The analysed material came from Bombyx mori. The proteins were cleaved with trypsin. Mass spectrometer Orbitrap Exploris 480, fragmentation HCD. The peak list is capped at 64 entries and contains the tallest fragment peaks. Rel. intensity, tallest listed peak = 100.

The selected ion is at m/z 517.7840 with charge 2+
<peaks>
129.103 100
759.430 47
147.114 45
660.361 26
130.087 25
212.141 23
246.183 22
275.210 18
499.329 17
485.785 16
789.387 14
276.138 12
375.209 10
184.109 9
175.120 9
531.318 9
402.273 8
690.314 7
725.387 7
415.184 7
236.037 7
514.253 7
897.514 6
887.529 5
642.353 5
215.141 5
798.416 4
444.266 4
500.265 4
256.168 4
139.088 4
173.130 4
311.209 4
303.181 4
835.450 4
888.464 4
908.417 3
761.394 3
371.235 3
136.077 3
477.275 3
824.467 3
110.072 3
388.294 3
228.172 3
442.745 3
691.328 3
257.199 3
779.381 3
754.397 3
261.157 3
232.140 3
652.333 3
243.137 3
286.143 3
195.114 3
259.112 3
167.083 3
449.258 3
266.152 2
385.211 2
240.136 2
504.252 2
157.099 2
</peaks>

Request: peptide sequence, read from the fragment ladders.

Precursor m/z = 517.7840, charge = 2+, neutral mass = 1033.553 Da.

y-ion series, C-terminus onward, starting at 19.018 (water plus a proton):
y1 147.114: +128.096 = K
y2 246.183: +99.069 = V
y 402.273: +156.090 = a gap (could be R, or G + V, in either order)
y 531.318: +129.045 = E
y 660.361: +129.043 = E
y 759.430: +99.069 = V
y 887.529: +128.099 = K
Remainder from the last y ion to MH+: 147.03 = M(+15.99)

b ladder (N-terminus first), start = proton (1.007):
b2 276.138: +275.131 = a gap (could be F + Q, or K + M(+15.99), in either order)
b3 375.209: +99.071 = V
b4 504.252: +129.043 = E
b 690.314: +186.062 = a gap (could be W, or A + D, or E + G, in either order)
b 789.387: +99.073 = V
b 888.464: +99.077 = V
From the last b ion to the whole peptide (MH+ - H2O): 128.09 = K

Joining the ladders at b 690.314 and y 402.273: 57.02 = G

The assignment is M(ox)KVEEGVVK, and calculation gives its mass as 1033.548 Da.

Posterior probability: 99%
Ion assignments:
  129.103 y1-H2O
  130.087 y1-NH3
  147.114 y1
  157.099 int GV
  212.141 b2-CH4SO
  228.172 y2-H2O
  246.183 y2
  256.168 int GVV
  259.112 b2-NH3
  276.138 b2
  286.143 int EGV
  311.209 b3-CH4SO
  375.209 b3
  385.211 int EGVV
  402.273 y4
  415.184 int VEEG
  444.266 y8^2+
  485.785 precursor-CH4SO^2+
  504.252 b4
  531.318 y5
  642.353 y6-H2O
  660.361 y6
  690.314 b6
  725.387 b7-CH4SO
  759.430 y7
  761.394 a7
  789.387 b7
  887.529 y8
  888.464 b8